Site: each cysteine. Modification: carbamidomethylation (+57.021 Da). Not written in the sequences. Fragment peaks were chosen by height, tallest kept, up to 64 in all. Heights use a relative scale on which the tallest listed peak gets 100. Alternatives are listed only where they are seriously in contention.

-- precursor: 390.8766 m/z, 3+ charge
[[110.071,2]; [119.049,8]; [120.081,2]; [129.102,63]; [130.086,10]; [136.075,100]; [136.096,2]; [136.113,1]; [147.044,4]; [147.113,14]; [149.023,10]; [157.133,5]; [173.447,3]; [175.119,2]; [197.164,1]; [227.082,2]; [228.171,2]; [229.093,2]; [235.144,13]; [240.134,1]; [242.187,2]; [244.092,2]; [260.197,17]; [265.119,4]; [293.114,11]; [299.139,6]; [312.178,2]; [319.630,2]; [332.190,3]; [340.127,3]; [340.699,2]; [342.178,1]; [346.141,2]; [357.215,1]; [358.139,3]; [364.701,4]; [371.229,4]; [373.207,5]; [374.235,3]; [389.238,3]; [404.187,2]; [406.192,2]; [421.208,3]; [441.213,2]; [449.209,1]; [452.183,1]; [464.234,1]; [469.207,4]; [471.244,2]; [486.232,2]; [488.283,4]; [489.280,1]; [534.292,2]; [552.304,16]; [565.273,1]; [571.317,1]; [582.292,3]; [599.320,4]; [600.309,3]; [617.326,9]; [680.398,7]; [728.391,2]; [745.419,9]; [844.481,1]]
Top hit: YYVKENNLK (very strong)
Modified residues: none | Monoisotopic mass: 1169.6081 Da | Explained intensity: 65% | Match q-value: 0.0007 | Source protein: CinA-like protein (FN1929, Q8RHR9) | Neutral mass: 1169.608 Da
Fragment ions: 129.102 y1-H2O+, 130.086 y1-NH3+, 136.075 immonium Y, 147.113 y1+, 228.171 VK internal, 229.093 NN internal, 242.187 y2-H2O+, 244.092 EN internal, 260.197 y2+, 299.139 a2+, 342.178 b5++, 357.215 y3-NH3+, 364.701 y6-NH3++, 373.207 y6++, 374.235 y3+, 486.232 KENN internal, 488.283 y4+, 599.320 y5-H2O+, 600.309 y5-NH3+, 617.326 y5+, 728.391 y6-NH3+, 745.419 y6+, 844.481 y7+

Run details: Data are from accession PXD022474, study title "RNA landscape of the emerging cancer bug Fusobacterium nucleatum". The sample was taken from Fusobacterium nucleatum subsp. nucleatum ATCC 23726. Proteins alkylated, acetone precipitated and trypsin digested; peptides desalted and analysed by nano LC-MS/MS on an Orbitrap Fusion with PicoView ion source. Recorded for this sample: strain: ATCC 23726. Proteins were subjected to digestion with trypsin. Instrument used: Orbitrap Fusion. Fragmentation used: HCD.